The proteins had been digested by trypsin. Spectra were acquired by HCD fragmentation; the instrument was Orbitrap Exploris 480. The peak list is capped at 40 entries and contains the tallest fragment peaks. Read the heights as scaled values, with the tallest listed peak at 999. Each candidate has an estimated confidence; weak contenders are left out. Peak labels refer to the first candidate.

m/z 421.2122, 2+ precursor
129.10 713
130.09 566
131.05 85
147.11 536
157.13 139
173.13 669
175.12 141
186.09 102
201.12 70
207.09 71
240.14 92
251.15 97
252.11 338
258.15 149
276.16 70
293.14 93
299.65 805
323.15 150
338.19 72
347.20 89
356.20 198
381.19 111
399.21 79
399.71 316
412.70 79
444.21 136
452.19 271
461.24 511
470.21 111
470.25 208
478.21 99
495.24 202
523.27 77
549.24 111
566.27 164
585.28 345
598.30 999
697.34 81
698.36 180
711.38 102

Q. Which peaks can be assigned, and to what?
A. {"147.11": "y1 +K", "276.16": "y2 +E", "347.20": "y3 +A", "461.24": "y4 +N", "598.30": "y5 +H", "299.65": "y5^2", "711.38": "y6 +I", "356.20": "y6^2", "131.05": "b1 +(carb)-S", "381.19": "b3 +IH", "495.24": "b4 +N", "566.27": "b5 +A", "129.10": "y1-H2O", "130.09": "y1-NH3", "258.15": "y2-H2O", "444.21": "y4-NH3", "478.21": "b4-NH3", "549.24": "b5-NH3", "412.70": "parent-NH3^2", "186.09": "internal NA", "251.15": "internal IH", "252.11": "internal HN", "323.15": "internal HNA", "452.19": "internal HNAE"}

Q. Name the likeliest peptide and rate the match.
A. {"(carb)-SIHNAEK": 0.90}

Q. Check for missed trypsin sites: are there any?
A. No site was missed.

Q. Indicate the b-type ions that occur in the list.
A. b1, b3, b4 and b5.